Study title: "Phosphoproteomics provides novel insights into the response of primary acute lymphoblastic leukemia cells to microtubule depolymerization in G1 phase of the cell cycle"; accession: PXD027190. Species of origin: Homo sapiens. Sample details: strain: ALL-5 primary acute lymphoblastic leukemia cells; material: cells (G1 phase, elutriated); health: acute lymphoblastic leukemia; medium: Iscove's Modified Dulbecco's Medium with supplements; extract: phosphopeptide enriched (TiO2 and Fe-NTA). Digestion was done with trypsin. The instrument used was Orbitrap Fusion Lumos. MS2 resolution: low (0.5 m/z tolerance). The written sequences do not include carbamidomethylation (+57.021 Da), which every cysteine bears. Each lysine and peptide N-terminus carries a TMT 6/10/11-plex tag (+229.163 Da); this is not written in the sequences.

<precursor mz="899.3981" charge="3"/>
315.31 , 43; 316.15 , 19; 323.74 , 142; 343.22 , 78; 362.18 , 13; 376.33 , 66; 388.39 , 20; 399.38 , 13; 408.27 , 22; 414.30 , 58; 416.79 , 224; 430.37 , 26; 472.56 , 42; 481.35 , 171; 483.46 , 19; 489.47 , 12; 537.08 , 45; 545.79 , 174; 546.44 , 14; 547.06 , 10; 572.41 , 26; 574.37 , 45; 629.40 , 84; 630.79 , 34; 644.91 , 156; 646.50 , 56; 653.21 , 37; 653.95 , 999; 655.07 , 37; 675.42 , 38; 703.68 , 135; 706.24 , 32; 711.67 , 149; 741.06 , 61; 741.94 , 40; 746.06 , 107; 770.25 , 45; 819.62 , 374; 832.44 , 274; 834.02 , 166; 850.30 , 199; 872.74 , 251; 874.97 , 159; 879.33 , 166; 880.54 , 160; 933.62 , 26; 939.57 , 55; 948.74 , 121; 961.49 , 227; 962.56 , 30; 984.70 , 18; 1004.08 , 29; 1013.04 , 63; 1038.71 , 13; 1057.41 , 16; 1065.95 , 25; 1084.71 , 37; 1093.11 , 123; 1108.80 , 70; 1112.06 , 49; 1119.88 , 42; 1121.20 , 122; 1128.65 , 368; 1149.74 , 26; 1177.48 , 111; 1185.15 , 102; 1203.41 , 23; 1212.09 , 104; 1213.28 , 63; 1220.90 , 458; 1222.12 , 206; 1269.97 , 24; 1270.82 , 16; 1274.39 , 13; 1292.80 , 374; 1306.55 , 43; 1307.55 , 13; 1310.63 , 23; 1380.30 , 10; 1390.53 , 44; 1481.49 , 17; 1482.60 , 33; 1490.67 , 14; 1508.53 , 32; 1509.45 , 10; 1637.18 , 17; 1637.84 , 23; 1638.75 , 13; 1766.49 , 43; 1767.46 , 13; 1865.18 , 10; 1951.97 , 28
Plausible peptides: {"IACEEEFS(+79.97)DSEEEGEGGRK": 0.95}
Formula: C102[13C]8H173N26[15N]2O46PS | Theoretical neutral mass: 2695.1726 Da | Mass error: -0.1 ppm | Order taken from the database: E4-F7, S10-E11, E12-E15, G16-R18
Peak identities: 315.31 -> a1, 323.74 -> y4++, 343.22 -> b1, 376.33 -> y1, 414.30 -> b2, 416.79 -> y6++ or b5++, 481.35 -> y7++ or b6++, 545.79 -> y8++, 572.41 -> y3-NH3, 574.37 -> b3, 629.40 -> y4-NH3, 644.91 -> y10-H2O++, 646.50 -> y4, 653.95 -> y10++, 675.42 -> a4, 711.67 -> y11++, 746.06 -> y12-H3PO4++, 819.62 -> b12-H3PO4++ or y13-H3PO4++, 832.44 -> y6 or b5, 948.74 -> y15-H3PO4++, 961.49 -> y7 or b6, 1013.04 -> y16-H3PO4++, 1093.11 -> y17-H3PO4++, 1108.80 -> b7, 1112.06 -> b18-H3PO4++, 1128.65 -> y18-H3PO4++, 1177.48 -> y18++ or b8-H3PO4, 1306.55 -> y10, 1307.55 -> y10 13C, 1390.53 -> b9, 1490.67 -> y12-H3PO4, 1508.53 -> b11-H3PO4, 1509.45 -> b11-H3PO4 13C